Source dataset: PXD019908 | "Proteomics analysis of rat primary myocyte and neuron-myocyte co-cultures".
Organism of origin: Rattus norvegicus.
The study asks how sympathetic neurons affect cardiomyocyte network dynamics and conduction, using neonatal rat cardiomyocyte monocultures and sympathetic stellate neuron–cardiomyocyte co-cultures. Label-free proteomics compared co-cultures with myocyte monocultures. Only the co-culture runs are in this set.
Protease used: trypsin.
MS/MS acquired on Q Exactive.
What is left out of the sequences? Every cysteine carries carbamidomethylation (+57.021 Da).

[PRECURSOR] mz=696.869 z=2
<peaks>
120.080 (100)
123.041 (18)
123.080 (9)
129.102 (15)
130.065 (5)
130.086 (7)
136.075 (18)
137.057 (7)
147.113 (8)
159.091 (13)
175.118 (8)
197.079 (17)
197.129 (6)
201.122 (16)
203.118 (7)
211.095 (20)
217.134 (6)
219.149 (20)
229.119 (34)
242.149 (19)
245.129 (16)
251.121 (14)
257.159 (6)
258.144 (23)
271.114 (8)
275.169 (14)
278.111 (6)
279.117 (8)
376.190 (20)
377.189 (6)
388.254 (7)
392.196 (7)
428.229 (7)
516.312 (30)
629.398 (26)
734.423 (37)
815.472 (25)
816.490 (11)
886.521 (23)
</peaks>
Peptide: LDFMAWLGAIQK
Confidence: very high, 99%
Elemental formula: C66H101N15O16S; Calculated monoisotopic mass: 1391.7271 Da; Matched intensity: 64%; Residues the ladder does not order: L1-D2, G8-A9
What each peak is: 120.080: imm(F), 129.102: y1-18, 130.086: y1-17, 147.113: y1, 159.091: imm(W), 201.122: a2, 229.119: b2, 242.149: int IQ, 251.121: int FM-28, 257.159: y2-18, 258.144: y2-17, 275.169: y2, 279.117: int FM, 376.190: b3, 388.254: y3, 428.229: int AWLG, 516.312: y5, 629.398: y6, 815.472: y7, 886.521: y8